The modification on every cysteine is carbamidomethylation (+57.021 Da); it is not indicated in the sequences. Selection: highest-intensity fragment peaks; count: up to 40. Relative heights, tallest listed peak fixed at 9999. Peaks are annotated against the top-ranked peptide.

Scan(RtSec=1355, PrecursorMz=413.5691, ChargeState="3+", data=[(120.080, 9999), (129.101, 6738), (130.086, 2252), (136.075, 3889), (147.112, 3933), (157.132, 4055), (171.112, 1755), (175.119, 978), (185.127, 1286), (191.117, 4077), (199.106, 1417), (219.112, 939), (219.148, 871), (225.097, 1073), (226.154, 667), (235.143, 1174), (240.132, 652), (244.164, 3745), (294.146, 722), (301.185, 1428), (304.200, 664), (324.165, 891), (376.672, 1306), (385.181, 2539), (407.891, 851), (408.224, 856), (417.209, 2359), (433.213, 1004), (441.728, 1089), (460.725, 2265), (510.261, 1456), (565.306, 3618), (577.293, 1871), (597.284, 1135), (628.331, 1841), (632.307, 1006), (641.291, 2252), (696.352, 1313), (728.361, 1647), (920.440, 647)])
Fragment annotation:
129.101 y1-H2O
130.086 y1-NH3
147.112 y1
226.154 y2-H2O
244.164 y2
304.200 y5^2
376.672 b6-NH3^2
385.181 b6^2
407.891 precursor-NH3^3
408.224 precursor-NH3^3 13C
433.213 b7-NH3^2
441.728 b7^2
632.307 b5
Suggested sequence: KCETLHLIPK
Est. probability: 99%
Modifications: only the fixed ones
Elemental formula: C55H95N15O15S
Share of listed intensity explained: 32%
Bonds covered: 5 of 9
Neutral mass: 1237.685 Da
Order not shown by the fragments: K1-L5

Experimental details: Source organism: Caenorhabditis elegans. Recorded for this sample: material: embryos; treatment: heat stress (26 °C); extract: GFP-Trap immunoprecipitation. Proteolysis: trypsin. Measured on Orbitrap Exploris 480 (HCD).